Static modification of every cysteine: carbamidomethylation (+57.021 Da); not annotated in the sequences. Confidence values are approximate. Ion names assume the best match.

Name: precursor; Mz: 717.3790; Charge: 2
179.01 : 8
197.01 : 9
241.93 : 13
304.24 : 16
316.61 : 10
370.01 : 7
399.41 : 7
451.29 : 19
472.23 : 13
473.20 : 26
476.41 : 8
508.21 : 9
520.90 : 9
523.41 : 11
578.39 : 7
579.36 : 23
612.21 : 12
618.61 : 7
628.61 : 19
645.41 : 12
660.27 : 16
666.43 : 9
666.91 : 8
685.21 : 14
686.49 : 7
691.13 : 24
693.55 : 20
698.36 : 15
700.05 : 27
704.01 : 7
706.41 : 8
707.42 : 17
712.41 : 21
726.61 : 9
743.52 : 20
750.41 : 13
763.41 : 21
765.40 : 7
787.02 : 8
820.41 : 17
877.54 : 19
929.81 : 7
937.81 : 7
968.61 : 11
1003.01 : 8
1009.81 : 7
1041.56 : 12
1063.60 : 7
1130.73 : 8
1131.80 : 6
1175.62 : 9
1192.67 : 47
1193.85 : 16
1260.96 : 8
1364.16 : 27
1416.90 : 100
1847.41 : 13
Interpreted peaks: 304.24 -> y2 +ER, 451.29 -> y3 +F, 579.36 -> y4 +Q, 763.41 -> y6 +AL, 877.54 -> y7 +N, 1063.60 -> y8 +W, 1192.67 -> y9 +E, 1130.73 -> b9, 523.41 -> y8-H2O 2+, 1175.62 -> y9-NH3, 1131.80 -> b9 isotope, 1193.85 -> y9 isotope
Match: LKEWNALQFER (confidence 99%)
PTMs: none; Chemical formula: C66H100N18O18; Precursor mass error: -2.0 ppm; Matched intensity: 24%; Protein match: Acetyl-CoA decarbonylase/synthase complex, subunit gamma (cdhE, A0A975B8R6); Location: 111-121

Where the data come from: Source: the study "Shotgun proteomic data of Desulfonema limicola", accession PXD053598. Species of origin: Desulfonema limicola str. Jadebusen. Experimental condition: strain: Jadebusen; material: cells; extract: whole-cell urea/thiourea lysate, tryptic in-solution digest (shotgun). The digestion used trypsin. Which instrument? Bruker Daltonics amaZon series. Low-resolution MS/MS; allow 0.5 m/z on fragment masses.